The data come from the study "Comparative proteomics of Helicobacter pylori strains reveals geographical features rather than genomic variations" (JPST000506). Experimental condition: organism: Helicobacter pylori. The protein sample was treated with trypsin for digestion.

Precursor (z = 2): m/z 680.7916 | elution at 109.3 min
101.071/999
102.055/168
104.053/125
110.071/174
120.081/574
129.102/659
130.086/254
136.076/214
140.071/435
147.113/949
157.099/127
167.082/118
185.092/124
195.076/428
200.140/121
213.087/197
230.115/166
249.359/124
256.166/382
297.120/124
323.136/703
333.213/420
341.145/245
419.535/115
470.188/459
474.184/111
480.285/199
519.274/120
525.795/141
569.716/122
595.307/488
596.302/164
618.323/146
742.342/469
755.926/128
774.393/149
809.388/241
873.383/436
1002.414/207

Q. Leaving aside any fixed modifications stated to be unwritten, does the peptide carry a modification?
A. Yes, it has oxidation on M6.

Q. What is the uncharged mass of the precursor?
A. Applying (m/z − 1.00728) × 2 yields 1359.569 Da.

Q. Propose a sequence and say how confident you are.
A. ETQEMM(ox)DFSVK 98%

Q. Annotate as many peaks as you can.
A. immonium Q = 101.071, a1 = 102.055, immonium M = 104.053, immonium F = 120.081, y1-H2O = 129.102, y1-NH3 = 130.086, y1 = 147.113, b2-H2O = 213.087, internal TQ = 230.115, y3 = 333.213, b3-H2O = 341.145, b4-H2O = 470.188, y4 = 480.285, y5 = 595.307, y6 = 742.342, y7-CH4SO = 809.388, y7 = 873.383

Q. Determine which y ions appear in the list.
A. y1, y3, y4, y5, y6 and y7.

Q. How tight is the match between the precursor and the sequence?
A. 0.0 ppm, based on a calculated m/z of 680.7916.

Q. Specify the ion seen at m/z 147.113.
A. Identity of m/z 147.113: y1 - the last residue (K), charge 1+.

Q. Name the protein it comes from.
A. Zinc-dependent alcohol dehydrogenase (adhC2, A0A377ITW0, Helicobacter pylori), residues 311 to 321; the same sequence is also encoded elsewhere (other genes: 5).